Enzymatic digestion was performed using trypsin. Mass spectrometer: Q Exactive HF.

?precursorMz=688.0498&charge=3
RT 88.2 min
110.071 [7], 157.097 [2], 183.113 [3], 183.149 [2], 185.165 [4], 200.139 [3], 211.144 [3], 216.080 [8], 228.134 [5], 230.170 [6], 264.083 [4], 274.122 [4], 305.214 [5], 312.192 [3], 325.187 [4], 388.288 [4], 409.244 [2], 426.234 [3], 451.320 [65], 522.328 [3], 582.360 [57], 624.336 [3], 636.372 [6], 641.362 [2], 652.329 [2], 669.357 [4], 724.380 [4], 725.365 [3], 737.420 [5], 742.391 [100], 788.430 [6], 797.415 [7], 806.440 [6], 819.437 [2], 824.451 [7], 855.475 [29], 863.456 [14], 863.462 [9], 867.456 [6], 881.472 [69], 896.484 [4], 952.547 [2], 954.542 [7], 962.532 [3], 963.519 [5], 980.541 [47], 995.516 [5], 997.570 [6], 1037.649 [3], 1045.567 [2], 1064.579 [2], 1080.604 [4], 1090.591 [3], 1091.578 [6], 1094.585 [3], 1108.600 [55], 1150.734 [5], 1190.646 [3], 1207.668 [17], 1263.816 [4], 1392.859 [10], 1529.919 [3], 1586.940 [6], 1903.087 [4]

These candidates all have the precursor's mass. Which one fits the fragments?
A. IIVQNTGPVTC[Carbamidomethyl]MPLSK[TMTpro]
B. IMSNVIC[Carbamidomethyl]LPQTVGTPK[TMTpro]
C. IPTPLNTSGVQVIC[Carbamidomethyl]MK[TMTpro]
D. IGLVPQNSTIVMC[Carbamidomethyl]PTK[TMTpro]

Answer: C

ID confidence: 0.98
Labelled peaks:
y1: 451.320
y2: 582.360
y3: 742.391
y4: 855.475
y5: 954.542
b2: 211.144
b3: 312.192
b4: 409.244
b5: 522.328
b6: 636.372
b7: 737.420
b8: 824.451
b9: 881.472
b10: 980.541
b11: 1108.600
b12: 1207.668
y3-H2O: 724.380
y3-NH3: 725.365
b8-H2O: 806.440
b9-H2O: 863.462
b10-H2O: 962.532
b10-NH3: 963.519
b11-H2O: 1090.591
b11-NH3: 1091.578
b12-NH3: 1190.646
a2: 183.149
a10: 952.547
a11: 1080.604
int(GV): 157.097
int(LN-CO): 200.139
int(LN): 228.134
int(IC[Carbamidomethyl]): 274.122
int(PLN): 325.187
int(TPLN): 426.234
int(PTPLNT): 624.336
tag ion: 305.214